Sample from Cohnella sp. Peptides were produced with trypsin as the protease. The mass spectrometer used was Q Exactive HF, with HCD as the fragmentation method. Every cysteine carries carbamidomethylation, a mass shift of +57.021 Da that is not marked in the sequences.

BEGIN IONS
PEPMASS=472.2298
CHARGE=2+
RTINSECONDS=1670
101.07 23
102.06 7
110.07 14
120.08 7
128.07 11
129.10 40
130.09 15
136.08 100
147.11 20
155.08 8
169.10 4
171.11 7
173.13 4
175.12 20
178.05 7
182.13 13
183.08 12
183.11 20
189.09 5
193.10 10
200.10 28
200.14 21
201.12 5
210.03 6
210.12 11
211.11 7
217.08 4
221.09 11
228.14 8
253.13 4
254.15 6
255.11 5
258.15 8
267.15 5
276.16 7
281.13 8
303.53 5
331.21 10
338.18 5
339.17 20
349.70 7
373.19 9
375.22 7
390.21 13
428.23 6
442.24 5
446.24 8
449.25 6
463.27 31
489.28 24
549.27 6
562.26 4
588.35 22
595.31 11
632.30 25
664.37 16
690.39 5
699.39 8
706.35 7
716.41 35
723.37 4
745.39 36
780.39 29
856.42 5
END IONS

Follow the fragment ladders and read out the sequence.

Taking the precursor at m/z 472.2298 with its charge of 2+, we get a neutral mass of 942.445 Da.

The y-ion series, read from the C-terminus, with a start of 19.018 (water plus a proton):
y1 147.11: +128.09 = K
y2 276.16: +129.05 = E
y3 375.22: +99.06 = V
y5 595.31: +220.09 = perhaps G + Y (order unknown)
y6 723.37: +128.06 = Q
y7 780.39: +57.02 = G
Subtract the last y ion from the whole peptide (MH+): 163.06 = Y

Putting the steps together: YGQ{220.09}VEK. This is not a full sequence.

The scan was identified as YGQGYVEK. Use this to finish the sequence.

The gap of 220.09 is GY, calculated 220.085.
Its calculated mass is 942.445 Da, and the precursor gives 942.445.

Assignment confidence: 99%
Ions assigned: immonium Y 136.08 | y1-H2O 129.10 | y7 780.39 | immonium Q 101.07 | y1 147.11 | y1-NH3 130.09 | y5 595.31 | b2 221.09 | a2 193.10 | y2-H2O 258.15 | y2 276.16 | immonium E 102.06 | y3 375.22 | y6-NH3 706.35 | y6 723.37